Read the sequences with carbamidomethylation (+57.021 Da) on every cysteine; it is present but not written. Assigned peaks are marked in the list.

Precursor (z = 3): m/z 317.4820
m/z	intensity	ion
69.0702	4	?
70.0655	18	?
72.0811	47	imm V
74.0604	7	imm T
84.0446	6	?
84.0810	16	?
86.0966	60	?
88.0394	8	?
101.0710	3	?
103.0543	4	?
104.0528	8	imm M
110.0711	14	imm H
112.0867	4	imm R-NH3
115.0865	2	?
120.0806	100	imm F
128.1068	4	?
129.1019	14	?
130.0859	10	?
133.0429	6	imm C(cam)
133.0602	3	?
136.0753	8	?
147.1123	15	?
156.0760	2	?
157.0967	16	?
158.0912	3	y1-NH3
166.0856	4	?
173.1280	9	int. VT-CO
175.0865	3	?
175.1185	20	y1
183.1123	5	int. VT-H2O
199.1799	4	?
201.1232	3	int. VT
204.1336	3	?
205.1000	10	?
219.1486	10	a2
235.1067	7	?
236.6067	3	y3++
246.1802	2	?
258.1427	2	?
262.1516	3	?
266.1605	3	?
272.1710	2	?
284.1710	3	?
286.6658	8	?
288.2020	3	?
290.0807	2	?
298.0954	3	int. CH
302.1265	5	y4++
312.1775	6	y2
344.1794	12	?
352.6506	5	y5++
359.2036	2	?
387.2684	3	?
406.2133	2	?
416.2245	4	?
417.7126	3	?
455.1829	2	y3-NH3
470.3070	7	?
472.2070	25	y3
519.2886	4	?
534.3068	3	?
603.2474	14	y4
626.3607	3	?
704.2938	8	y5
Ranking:
  FVTMCHR	high
PTMs: only the fixed ones
Intensity explained: 51%
Cleavages seen: 5 of 6
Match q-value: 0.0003
Observed mass: 949.424 Da
Order not fixed by the main ion series: F1-V2

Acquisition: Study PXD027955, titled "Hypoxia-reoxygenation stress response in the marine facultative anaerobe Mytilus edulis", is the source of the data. Source organism: Mytilus edulis. Sample conditions: material: digestive gland mitochondria; extract: phosphoprotein enrichment; treatment: hypoxia-reoxygenation (10 min anoxia, 15 min reoxygenation). The enzyme used for digestion was trypsin. Spectra were acquired on Q Exactive.